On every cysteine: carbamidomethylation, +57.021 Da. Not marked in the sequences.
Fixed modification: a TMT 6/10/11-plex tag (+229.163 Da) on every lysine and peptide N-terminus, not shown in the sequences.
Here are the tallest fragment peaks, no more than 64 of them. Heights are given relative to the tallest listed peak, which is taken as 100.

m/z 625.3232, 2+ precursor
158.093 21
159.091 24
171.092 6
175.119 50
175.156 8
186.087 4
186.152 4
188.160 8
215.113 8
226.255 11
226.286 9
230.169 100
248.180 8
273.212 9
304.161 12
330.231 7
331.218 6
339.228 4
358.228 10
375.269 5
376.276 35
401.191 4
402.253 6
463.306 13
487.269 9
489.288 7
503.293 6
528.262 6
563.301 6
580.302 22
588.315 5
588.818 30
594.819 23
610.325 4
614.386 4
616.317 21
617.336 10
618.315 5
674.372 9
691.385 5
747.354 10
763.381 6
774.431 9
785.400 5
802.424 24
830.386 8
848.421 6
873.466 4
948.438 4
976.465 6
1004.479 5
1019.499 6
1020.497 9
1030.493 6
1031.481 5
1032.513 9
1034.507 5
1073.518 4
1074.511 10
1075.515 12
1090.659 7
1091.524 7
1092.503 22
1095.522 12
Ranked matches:
  QEMETQVR, probability 99%
Chemical formula: C48[13C]4H89N14[15N]O18S | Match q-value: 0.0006 | Protein match: Huntingtin-interacting protein 1-related protein (HIP1R, O75146) | Protein positions: 979-986 | Organism: Homo sapiens | Residues whose order the peaks leave open: none
Annotation:
158.093 y1-NH3
175.119 y1
230.169 cleaved tag
330.231 a1
358.228 b1
402.253 y3
487.269 b2
503.293 y4
616.317 prec-H2O(2+)
618.315 b3
747.354 b4
763.381 y6
830.386 b5-H2O
976.465 b6
1075.515 b7

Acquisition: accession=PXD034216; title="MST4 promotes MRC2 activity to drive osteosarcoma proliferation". Source organism: Homo sapiens. Sample conditions: strain: SaOS-2; material: osteosarcoma cells; tmt mix: MST4 overexpression and empty vector control, three replicates each. Cleaved with trypsin. Instrument: Orbitrap Fusion, HCD.